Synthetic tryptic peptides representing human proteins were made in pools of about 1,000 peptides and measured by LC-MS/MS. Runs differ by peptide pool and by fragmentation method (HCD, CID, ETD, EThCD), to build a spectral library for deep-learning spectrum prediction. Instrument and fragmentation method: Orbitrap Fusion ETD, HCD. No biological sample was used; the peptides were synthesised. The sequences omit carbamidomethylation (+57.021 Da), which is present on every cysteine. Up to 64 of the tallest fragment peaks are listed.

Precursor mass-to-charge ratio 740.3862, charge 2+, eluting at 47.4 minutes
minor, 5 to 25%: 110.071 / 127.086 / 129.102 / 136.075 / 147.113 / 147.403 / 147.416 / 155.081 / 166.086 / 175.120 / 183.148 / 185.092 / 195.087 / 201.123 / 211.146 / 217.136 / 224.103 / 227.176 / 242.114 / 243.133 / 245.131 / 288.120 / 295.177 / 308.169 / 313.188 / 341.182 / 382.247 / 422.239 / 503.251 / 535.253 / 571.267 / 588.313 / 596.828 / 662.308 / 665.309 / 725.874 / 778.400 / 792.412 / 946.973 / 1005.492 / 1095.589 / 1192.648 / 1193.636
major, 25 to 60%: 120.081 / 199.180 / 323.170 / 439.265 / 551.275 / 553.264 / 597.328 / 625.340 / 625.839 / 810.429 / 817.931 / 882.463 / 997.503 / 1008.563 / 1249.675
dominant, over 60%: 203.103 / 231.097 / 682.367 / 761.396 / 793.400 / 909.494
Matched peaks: 382.25 [y3 +HLL] | 439.27 [y4 +G] | 625.34 [y5 +W] | 682.37 [y6 +G] | 810.43 [y7 +Q] | 909.49 [y8 +V] | 1008.56 [y9 +V] | 1095.59 [y10 +S] | 1192.65 [y11 +P] | 596.83 [y11(2+)] | 1249.68 [y12 +G] | 231.10 [b2 +TE] | 288.12 [b3 +G] | 571.27 [b6 +PSV] | 227.18 [y2-H2O] | 793.40 [y7-NH3] | 588.31 [y11-NH3(2+)] | 553.26 [b6-H2O] | 203.10 [a2] | 127.09 [internal GP-CO] | 155.08 [internal GP] | 185.09 [internal PS] | 195.09 [internal GH] | 224.10 [internal GPS-H2O] | 242.11 [internal GPS] | 308.17 [internal GHL] | 341.18 [internal GPSV] | 110.07 [imm. H] | 597.33 [y11(2+) M+1] | 1193.64 [y11 M+1]
Sequence: TEGPSVVQGWGHLL
Confidence: very high, 99%
Modifications: none
Chemical formula: C67H102N18O20
Mass error: +4.1 ppm
Termini: one end was not made by the enzyme